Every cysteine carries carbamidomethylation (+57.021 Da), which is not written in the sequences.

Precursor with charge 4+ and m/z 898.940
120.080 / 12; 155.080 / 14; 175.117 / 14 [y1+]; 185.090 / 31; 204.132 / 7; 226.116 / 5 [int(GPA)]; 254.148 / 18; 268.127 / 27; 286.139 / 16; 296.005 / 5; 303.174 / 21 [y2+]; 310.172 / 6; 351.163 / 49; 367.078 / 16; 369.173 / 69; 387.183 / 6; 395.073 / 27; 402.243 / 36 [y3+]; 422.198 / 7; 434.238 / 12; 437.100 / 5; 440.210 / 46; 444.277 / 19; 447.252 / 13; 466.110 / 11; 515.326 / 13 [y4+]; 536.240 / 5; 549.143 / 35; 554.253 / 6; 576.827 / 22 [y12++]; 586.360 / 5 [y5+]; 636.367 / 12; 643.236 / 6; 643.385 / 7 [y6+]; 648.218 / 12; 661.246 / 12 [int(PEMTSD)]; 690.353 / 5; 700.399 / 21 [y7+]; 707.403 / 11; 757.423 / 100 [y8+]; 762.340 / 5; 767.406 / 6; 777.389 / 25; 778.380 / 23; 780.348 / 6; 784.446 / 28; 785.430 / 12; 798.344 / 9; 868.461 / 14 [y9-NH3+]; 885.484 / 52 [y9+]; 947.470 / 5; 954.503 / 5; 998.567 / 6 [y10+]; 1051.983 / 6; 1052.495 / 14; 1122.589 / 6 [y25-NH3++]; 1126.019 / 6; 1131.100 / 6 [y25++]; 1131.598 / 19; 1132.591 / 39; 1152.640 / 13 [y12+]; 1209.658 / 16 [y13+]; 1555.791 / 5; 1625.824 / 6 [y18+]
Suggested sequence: [Carbamyl]-AATTANPEMTSDVPSLGPAIASGNSGPGIQGGGAIVQR, 0.90
Mods: carbamylation on the N-terminus
Chemical formula: C149H246N46O55S
Calculated monoisotopic mass: 3591.7587 Da
Organism: Homo sapiens
Stretches of unproven order: A1-V13, P14-I20, A21-S25, P27-G28

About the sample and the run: This sample is of Homo sapiens origin. Digestion was done with trypsin. Fragmentation type: HCD.